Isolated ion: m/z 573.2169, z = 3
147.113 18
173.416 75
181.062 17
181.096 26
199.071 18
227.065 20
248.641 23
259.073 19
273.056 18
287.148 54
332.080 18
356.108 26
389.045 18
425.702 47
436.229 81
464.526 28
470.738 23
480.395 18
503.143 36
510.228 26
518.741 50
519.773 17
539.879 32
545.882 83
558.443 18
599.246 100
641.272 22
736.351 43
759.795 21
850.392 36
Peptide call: EDEM[+15.9949]C[+58.0055]WNYHGGFR
Estimated confidence: confident
PTMs: oxidation on M4 and carboxymethylation on C5 | Monoisotopic mass: 1716.6297 Da | Matched intensity: 50% | Cleavages seen: 6 of 12 | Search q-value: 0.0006 | Protein's organism: Homo sapiens | Observed mass: 1716.629 Da | Order taken from the database: E1-M4, G10-R13
Marked peaks: y(9)++ at 599.246, y(4) at 436.229, y(5)++ at 287.148, y(8)++ at 518.741, y(7)++ at 425.702, y(6) at 736.351, y(7) at 850.392, b(4)-H2O at 503.143, b(3)-H2O at 356.108, y(8)-NH3++ at 510.228, b(2)-H2O at 227.065

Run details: The sample under study is from Homo sapiens. Conditions of this sample: strain: adipose-derived mesenchymal stromal cells; material: conditioned medium; treatment: none (resting); extract: proteins retained on 3 kDa filter. Digested with trypsin. Instrument: Orbitrap Fusion.